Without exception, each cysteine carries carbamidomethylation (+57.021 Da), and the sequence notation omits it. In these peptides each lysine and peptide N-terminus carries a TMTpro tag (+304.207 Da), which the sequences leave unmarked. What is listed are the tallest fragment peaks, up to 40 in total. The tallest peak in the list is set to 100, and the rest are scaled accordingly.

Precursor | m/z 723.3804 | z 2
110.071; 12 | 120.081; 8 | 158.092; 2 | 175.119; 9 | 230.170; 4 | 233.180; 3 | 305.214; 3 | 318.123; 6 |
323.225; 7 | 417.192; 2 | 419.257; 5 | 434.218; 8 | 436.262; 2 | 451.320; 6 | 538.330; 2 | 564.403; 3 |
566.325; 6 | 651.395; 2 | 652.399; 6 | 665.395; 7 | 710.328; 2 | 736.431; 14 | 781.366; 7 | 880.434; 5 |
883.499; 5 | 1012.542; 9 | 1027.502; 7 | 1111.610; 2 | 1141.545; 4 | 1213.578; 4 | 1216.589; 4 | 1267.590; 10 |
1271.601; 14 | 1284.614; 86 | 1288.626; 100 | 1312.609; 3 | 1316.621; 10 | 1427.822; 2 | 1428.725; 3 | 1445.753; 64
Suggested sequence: NFVAFEVCR (99%)
Calculated mass: 1444.7458 Da
Matched intensity: 38%
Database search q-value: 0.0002
Precursor neutral mass: 1444.746 Da
Labelled peaks:
110.071; 12 ? | 120.081; 8 imm(F) | 158.092; 2 y1-NH3+ | 175.119; 9 y1+ | 230.170; 4 ? | 233.180; 3 ? | 305.214; 3 cleaved tag | 318.123; 6 y2-NH3+ |
323.225; 7 ? | 417.192; 2 y3-NH3+ | 419.257; 5 b1+ | 434.218; 8 y3+ | 436.262; 2 ? | 451.320; 6 ? | 538.330; 2 a2+ | 564.403; 3 ? |
566.325; 6 b2+ | 651.395; 2 ? | 652.399; 6 ? | 665.395; 7 b3+ | 710.328; 2 y5+ | 736.431; 14 b4+ | 781.366; 7 y6+ | 880.434; 5 y7+ |
883.499; 5 b5+ | 1012.542; 9 b6+ | 1027.502; 7 y8+ | 1111.610; 2 b7+ | 1141.545; 4 ? | 1213.578; 4 ? | 1216.589; 4 ? | 1267.590; 10 ? |
1271.601; 14 ? | 1284.614; 86 ? | 1288.626; 100 ? | 1312.609; 3 ? | 1316.621; 10 ? | 1427.822; 2 ? | 1428.725; 3 ? | 1445.753; 64 parent+

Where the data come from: Sample species: Rattus norvegicus. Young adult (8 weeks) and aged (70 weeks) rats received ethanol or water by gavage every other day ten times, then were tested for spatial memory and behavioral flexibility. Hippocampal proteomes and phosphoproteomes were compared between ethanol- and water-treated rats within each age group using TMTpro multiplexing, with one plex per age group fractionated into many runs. Conditions of this sample: material: hippocampus; time: aged (70 weeks old at start); tmt mix: ethanol gavage and water gavage rats; fraction: 8. The peptides come from proteins digested with trypsin. Mass spectrometer: Q Exactive HF.